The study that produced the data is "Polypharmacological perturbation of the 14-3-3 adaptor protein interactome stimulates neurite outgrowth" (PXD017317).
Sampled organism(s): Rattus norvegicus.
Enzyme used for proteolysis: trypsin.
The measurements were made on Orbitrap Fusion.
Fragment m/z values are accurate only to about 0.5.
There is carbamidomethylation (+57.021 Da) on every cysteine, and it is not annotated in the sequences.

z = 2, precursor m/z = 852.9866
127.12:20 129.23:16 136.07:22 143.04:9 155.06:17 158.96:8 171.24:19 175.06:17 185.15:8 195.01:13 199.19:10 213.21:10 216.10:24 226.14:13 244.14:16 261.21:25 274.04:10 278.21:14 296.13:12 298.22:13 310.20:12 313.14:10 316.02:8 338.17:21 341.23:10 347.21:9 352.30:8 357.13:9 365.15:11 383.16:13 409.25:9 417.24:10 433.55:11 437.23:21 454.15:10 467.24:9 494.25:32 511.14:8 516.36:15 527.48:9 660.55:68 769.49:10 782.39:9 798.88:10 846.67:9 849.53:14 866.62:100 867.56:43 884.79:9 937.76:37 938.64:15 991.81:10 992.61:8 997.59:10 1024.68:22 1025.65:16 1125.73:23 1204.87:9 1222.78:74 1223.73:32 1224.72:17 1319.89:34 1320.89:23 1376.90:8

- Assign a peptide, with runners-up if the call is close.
  SGALGPPTSAPPTLALVR [secure, 99%]

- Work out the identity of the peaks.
  y(8)	866.62
y(12)	1222.78
y(13)++	660.55
y(8) 13C	867.56
y(9)	937.76
y(13)	1319.89
y(12) 13C	1223.73
b(3)	216.10
y(13) 13C	1320.89
y(11)	1125.73
y(10)	1024.68
b(2)-H2O	127.12
y(1)	175.06
y(10) 13C	1025.65
y(9) 13C	938.64
y(8)-NH3	849.53
y(7)	769.49
y(14)	1376.90